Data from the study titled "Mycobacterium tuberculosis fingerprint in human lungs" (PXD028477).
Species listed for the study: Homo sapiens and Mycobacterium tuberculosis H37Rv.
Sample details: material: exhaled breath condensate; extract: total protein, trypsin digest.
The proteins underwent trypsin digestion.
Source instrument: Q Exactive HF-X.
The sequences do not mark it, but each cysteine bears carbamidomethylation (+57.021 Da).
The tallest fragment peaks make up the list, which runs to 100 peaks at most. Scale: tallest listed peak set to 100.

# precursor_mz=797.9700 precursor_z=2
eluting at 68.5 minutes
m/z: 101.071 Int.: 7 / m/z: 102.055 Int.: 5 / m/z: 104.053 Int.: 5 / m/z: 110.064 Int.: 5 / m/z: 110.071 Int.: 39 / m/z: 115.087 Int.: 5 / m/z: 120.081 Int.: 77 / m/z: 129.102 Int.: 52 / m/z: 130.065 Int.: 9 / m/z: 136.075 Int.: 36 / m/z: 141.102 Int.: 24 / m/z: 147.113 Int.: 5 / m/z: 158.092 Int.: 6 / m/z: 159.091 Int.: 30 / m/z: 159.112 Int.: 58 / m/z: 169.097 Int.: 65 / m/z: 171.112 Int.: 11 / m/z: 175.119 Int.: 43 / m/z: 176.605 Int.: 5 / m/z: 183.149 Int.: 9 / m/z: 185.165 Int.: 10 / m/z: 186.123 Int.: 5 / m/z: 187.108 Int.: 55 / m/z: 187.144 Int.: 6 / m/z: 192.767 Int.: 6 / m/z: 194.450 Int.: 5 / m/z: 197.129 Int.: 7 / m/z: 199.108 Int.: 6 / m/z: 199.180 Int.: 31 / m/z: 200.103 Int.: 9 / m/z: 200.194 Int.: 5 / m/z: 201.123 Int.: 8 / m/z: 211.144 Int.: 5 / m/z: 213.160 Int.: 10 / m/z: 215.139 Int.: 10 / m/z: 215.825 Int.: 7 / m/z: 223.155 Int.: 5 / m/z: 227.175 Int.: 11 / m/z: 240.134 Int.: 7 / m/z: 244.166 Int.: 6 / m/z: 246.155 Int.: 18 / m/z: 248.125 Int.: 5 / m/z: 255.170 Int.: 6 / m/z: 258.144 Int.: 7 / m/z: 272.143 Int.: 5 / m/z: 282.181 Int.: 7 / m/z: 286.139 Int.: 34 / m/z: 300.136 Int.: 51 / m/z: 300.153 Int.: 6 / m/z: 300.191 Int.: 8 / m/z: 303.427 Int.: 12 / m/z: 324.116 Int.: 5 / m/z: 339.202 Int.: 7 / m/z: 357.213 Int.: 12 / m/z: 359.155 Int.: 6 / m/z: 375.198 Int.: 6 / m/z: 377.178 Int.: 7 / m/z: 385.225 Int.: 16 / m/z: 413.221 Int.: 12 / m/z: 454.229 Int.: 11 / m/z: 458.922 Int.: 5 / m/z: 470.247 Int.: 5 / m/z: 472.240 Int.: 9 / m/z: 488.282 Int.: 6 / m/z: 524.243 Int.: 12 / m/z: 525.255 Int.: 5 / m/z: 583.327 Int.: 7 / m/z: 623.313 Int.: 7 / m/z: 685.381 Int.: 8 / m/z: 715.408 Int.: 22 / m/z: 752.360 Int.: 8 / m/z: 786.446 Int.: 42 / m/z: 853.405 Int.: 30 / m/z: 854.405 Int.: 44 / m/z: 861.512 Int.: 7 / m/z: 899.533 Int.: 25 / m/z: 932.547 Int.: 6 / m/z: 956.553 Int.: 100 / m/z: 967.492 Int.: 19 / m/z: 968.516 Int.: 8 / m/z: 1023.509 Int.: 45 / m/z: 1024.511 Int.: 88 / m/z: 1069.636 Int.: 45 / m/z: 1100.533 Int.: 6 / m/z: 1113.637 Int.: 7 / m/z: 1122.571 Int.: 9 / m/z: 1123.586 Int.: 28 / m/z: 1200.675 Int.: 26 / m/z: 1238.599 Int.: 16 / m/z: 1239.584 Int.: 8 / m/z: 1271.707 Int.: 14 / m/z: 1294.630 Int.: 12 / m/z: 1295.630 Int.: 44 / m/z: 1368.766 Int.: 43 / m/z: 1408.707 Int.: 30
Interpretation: IIPAMLGLANLIEAR (confidence 0.99)
Molecular formula: C72H127N19O19S
Mass error: -1.4 ppm
Explained intensity: 30%
Observed mass: 1593.925 Da
Residues whose order the peaks leave open: N10-L11
Interpreted peaks: immonium E (102.06), immonium M (104.05), y1-NH3 (158.09), y1 (175.12), a2 (199.18), b2 (227.18), y2 (246.16), IPA internal (282.18), PAM internal (300.14), y3 (375.20), IPAM internal (413.22), y4 (488.28), PAMLGL internal (583.33), y6 (715.41), y7 (786.45), y8 (899.53), y9 (956.55), y10 (1069.64), y11 (1200.68), y12 (1271.71), y13 (1368.77)